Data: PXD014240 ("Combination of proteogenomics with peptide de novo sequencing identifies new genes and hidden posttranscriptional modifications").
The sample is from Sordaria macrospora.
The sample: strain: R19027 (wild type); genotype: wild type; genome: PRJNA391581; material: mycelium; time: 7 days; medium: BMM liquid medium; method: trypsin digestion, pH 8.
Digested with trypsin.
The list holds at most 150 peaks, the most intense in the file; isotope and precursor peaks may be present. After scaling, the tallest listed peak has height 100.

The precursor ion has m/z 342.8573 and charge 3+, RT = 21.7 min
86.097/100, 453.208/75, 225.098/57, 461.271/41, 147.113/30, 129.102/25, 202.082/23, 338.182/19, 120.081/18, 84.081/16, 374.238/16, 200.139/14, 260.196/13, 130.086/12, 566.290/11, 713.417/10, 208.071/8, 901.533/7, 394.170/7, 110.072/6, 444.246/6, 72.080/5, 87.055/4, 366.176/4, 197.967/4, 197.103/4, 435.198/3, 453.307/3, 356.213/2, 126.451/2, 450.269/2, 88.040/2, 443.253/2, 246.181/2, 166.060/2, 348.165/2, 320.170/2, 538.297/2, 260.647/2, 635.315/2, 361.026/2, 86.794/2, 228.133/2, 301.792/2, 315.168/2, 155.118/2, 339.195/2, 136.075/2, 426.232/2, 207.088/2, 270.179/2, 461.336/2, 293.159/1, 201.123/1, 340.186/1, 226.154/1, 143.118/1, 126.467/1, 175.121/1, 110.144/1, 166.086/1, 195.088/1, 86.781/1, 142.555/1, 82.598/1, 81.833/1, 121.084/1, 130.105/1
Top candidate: SHLDLSNIK
ID confidence: very strong, 99%
PTMs: none; Elemental formula: C44H75N13O15; Error: -0.5 ppm; Share of listed intensity explained: 81%; Bond coverage: 7 of 8; Organism: Sordaria macrospora; Measured neutral mass: 1025.550 Da
Assignments: 84.081 (Imm-K-NH3); 86.097 (Imm-L/I); 87.055 (Imm-N); 88.040 (Imm-D); 110.072 (Imm-H); 129.102 (y1-H2O); 130.086 (y1-NH3); 130.105 (y1-H2O iso1); 147.113 (y1); 197.103 (a2); 200.139 (internal NI-CO); 201.123 (internal LS); 202.082 (internal SN); 207.088 (b2-H2O); 225.098 (b2); 228.133 (internal NI); 260.196 (y2); 315.168 (internal LSN); 320.170 (b3-H2O); 338.182 (b3); 366.176 (internal HLD); 374.238 (y3); 435.198 (b4-H2O); 444.246 (y4-NH3); 453.208 (b4); 461.271 (y4); 538.297 (a5); 566.290 (b5); 635.315 (b6-H2O)